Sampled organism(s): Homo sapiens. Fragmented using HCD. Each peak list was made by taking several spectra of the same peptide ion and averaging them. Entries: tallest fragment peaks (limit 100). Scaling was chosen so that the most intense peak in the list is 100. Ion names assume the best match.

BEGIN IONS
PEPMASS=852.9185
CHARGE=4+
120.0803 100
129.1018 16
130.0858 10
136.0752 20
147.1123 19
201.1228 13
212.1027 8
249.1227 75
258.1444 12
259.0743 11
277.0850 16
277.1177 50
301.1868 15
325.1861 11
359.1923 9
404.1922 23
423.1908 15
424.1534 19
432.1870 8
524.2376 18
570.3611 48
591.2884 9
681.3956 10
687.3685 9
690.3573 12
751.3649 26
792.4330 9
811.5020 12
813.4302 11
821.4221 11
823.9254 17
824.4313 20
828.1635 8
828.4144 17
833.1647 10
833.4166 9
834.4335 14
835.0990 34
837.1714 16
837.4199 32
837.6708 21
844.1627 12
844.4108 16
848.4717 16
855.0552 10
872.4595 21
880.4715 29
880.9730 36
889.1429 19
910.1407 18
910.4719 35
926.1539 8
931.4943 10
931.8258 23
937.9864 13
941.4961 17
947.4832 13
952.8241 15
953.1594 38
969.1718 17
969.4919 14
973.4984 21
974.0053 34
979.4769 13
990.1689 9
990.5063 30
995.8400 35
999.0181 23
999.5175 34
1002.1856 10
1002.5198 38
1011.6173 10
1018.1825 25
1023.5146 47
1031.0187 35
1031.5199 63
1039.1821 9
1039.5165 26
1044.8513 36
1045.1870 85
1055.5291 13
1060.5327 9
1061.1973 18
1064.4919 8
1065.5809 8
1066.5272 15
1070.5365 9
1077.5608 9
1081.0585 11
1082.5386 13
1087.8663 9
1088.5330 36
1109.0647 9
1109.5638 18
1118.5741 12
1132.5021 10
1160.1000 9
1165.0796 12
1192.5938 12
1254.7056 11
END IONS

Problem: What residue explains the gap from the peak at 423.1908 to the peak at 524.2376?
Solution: The step is 101.0468; threonine (T) has residue mass 101.0477 and matches it.

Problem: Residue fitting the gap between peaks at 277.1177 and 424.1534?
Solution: The peaks are 147.0357 apart, matching methionine (M) with oxidation with residue mass 147.0354.

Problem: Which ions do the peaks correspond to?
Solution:
- immonium F, 120.0803
- y(1)-H2O+, 129.1018
- y(1)-NH3+, 130.0858
- y(1)+, 147.1123
- a(2)+, 249.1227
- y(2)-H2O+, 258.1444
- b(2)+, 277.1177
- y(3)-CH4SO+, 359.1923
- y(3)+, 423.1908
- b(3)+, 424.1534
- y(4)+, 524.2376
- y(6)-CH4SO+, 687.3685
- y(6)+, 751.3649
- y(14)++, 823.9254
- y(14)++ isotope, 824.4313
- y(22)+++, 834.4335
- y(15)-CH4SO++, 848.4717
- y(15)++, 880.4715
- y(15)++ isotope, 880.9730
- y(24)+++, 910.1407
- y(24)+++ isotope, 910.4719
- y(16)++, 937.9864
- y(17)-CH4SO++, 941.4961
- y(25)+++, 952.8241
- y(25)+++ isotope, 953.1594
- y(17)++, 973.4984
- y(17)++ isotope, 974.0053
- y(8)+, 979.4769
- y(26)+++, 995.8400
- y(18)-CH4SO++, 999.0181
- y(18)-CH4SO++ isotope, 999.5175
- y(18)++, 1031.0187
- y(18)++ isotope, 1031.5199
- y(27)+++, 1044.8513
- y(27)+++ isotope, 1045.1870
- y(9)-H2O+, 1060.5327
- b(8)+, 1064.4919
- y(28)+++, 1087.8663
- y(20)++, 1109.0647
- y(20)++ isotope, 1109.5638

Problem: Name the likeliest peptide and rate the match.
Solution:
- FEM[Oxidation]EQNLRQGVDADINGLRQVLDNLTM[Oxidation]EK (confidence 0.99)